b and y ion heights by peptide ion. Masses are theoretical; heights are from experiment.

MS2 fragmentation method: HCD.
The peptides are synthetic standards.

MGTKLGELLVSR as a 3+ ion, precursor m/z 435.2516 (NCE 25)
175.119	4	y(1)
181.113	2	y(3) 2+
189.069	4	b(2)
237.655	6	y(4) 2+
262.151	19	y(2)
294.197	2	y(5) 2+
359.184	3	b(7) 2+
361.219	67	y(3)
415.726	4	b(8) 2+
474.303	43	y(4)
507.819	11	y(9) 2+
531.296	2	b(5)
558.343	13	y(10) 2+
586.854	100	y(11) 2+
716.430	3	y(6)
717.360	23	b(7)
773.452	21	y(7)
830.444	28	b(8)
886.536	15	y(8)
943.528	4	b(9)

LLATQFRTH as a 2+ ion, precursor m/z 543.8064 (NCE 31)
156.077	34	y(1)
227.175	57	b(2)
257.124	6	y(2)
298.213	12	b(3)
344.680	4	y(5) 2+
395.204	20	y(6) 2+
399.260	3	b(4)
413.226	8	y(3)
430.722	36	y(7) 2+
487.264	26	y(8) 2+
560.294	26	y(4)
688.353	28	y(5)
789.400	44	y(6)
830.488	3	b(7)
860.437	100	y(7)
931.536	4	b(8)
973.521	9	y(8)

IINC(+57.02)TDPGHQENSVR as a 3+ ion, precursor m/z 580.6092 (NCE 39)
175.119	21	y(1)
227.175	14	b(2)
274.187	4	y(2)
341.218	3	b(3)
361.219	6	y(3)
435.215	42	y(7) 2+
463.726	16	y(8) 2+
475.262	20	y(4)
512.252	92	y(9) 2+
569.765	3	y(10) 2+
604.305	29	y(5)
620.289	1	y(11) 2+
700.305	1	y(12) 2+
732.363	53	y(6)
757.326	3	y(13) 2+
869.422	21	y(7)
926.444	18	y(8)
1023.497	100	y(9)
1138.524	6	y(10)
1239.571	4	y(11)

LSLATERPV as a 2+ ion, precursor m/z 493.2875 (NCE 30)
118.086	5	y(1)
201.123	38	b(2)
215.139	13	y(2)
314.207	7	b(3)
371.240	7	y(3)
385.245	3	b(4)
393.229	3	y(7) 2+
500.283	16	y(4)
601.330	75	y(5)
672.367	100	y(6)
771.436	5	b(7)
785.452	55	y(7)
872.484	42	y(8)

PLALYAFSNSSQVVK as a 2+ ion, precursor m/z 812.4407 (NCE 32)
147.113	9	y(1)
211.144	53	b(2)
246.181	7	y(2)
282.181	100	b(3)
345.250	4	y(3)
395.265	27	b(4)
473.308	4	y(4)
558.329	7	b(5)
560.340	6	y(5)
629.366	7	b(6)
647.372	6	y(6)
761.415	8	y(7)
776.434	2	b(7)
848.447	18	y(8)
863.466	3	b(8)
977.509	2	b(9)
995.516	25	y(9)
1064.541	1	b(10)
1066.553	36	y(10)
1229.616	31	y(11)
1342.700	9	y(12)
1413.737	13	y(13)

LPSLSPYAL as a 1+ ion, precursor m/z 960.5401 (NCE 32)
211.144	13	b(2)
298.176	49	b(3)
366.202	12	y(3)
411.260	14	b(4)
463.255	100	y(4)
498.292	52	b(5)
550.287	38	y(5)
758.408	16	b(7)
829.445	19	b(8)
847.456	17	y(8)

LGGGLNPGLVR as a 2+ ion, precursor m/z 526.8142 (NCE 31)
171.113	16	b(2)
175.119	14	y(1)
228.134	12	b(3)
271.176	5	y(5) 2+
274.187	7	y(2)
285.156	20	b(4)
328.198	3	y(6) 2+
387.271	1	y(3)
398.240	4	b(5)
444.293	6	y(4)
470.272	2	y(10) 2+
512.283	5	b(6)
541.346	100	y(5)
609.336	11	b(7)
655.389	55	y(6)
666.357	2	b(8)
768.473	10	y(7)
825.494	10	y(8)
882.516	27	y(9)
939.537	54	y(10)

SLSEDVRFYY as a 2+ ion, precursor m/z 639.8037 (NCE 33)
182.081	12	y(1)
201.123	33	b(2)
288.155	2	b(3)
345.145	5	y(2)
631.293	2	b(6)
648.314	11	y(4)
747.382	50	y(5)
787.394	11	b(7)
862.409	33	y(6)
934.463	14	b(8)
991.452	17	y(7)
1078.484	100	y(8)
1097.526	6	b(9)

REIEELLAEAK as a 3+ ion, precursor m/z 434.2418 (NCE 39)
147.113	47	y(1)
218.150	68	y(2)
286.151	27	b(2)
347.193	12	y(3)
399.235	34	b(3)
418.230	56	y(4)
528.278	65	b(4)
531.314	32	y(5)
644.398	6	y(6)
657.320	100	b(5)
770.404	17	b(6)
773.440	2	y(7)

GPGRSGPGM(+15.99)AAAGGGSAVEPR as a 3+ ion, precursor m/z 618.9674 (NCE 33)
155.081	3	b(2)
175.119	3	y(1)
212.103	1	b(3)
272.172	43	y(2)
333.670	2	b(8) 2+
368.204	4	b(4)
401.214	8	y(3)
407.187	33	b(9) 2+
442.706	46	b(10) 2+
455.236	4	b(5)
478.224	24	b(11) 2+
500.283	11	y(4)
512.258	6	b(6)
513.743	6	b(12) 2+
542.254	2	b(13) 2+
570.764	1	b(14) 2+
571.320	12	y(5)
609.310	3	b(7)
658.352	9	y(6)
666.332	10	b(8)
715.373	15	y(7)
772.395	29	y(8)
813.367	8	b(9)
829.416	100	y(9)
850.910	2	y(19) 2+
884.404	8	b(10)
900.453	76	y(10)
955.441	7	b(11)
971.490	16	y(11)
1026.479	2	b(12)
1042.528	7	y(12)

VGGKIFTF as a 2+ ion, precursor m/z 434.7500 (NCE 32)
157.097	23	b(2)
166.086	100	y(1)
214.119	3	b(3)
267.134	32	y(2)
342.214	12	b(4)
414.202	4	y(3)
455.298	16	b(5)
602.366	13	b(6)
655.381	5	y(5)
703.414	9	b(7)
712.403	9	y(6)
769.424	48	y(7)

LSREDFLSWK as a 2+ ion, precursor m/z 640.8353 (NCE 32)
147.113	66	y(1)
201.123	3	b(2)
333.192	56	y(2)
357.224	4	b(3)
374.685	2	b(6) 2+
420.224	41	y(3)
431.227	1	b(7) 2+
474.743	6	b(8) 2+
486.267	4	b(4)
533.308	5	y(4)
540.777	2	y(8) 2+
584.293	6	y(9) 2+
601.294	52	b(5)
680.377	17	y(5)
748.362	39	b(6)
795.404	3	y(6)
861.446	55	b(7)
924.446	5	y(7)
948.479	100	b(8)
1134.558	31	b(9)
1167.579	1	y(9)

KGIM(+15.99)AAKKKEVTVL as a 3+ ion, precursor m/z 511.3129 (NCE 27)
132.102	60	y(1)
231.170	23	y(2)
408.763	2	y(7) 2+
422.757	4	b(8) 2+
517.280	4	b(5)
551.326	2	b(10) 2+
588.317	4	b(6)
600.860	25	b(11) 2+
651.384	51	b(12) 2+
688.424	2	y(6)
700.918	100	b(13) 2+
702.418	32	y(13) 2+
716.412	2	b(7)
816.519	4	y(7)

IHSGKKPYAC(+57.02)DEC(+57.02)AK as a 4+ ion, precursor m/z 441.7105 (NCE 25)
147.113	16	y(1)
189.594	3	y(3) 2+
218.150	18	y(2)
251.150	46	b(2)
254.115	2	y(4) 2+
304.508	2	b(8) 3+
311.629	10	y(5) 2+
326.200	5	b(6) 2+
328.187	20	b(9) 3+
338.182	3	b(3)
378.181	90	y(3)
381.531	44	b(10) 3+
391.644	23	y(6) 2+
395.204	2	b(4)
419.873	80	b(11) 3+
456.259	7	b(8) 2+
457.213	2	y(11) 3+
462.887	25	b(12) 3+
476.220	3	y(12) 3+
491.777	26	b(9) 2+
505.231	43	y(13) 3+
507.223	59	y(4)
516.231	7	b(13) 3+
539.910	5	b(14) 3+
550.917	100	y(14) 3+
557.221	5	y(9) 2+
571.792	11	b(10) 2+
621.268	5	y(10) 2+
622.250	93	y(5)
629.306	46	b(11) 2+
685.316	2	y(11) 2+
693.827	11	b(12) 2+
757.342	3	y(13) 2+
773.842	5	b(13) 2+
782.281	20	y(6)
853.318	2	y(7)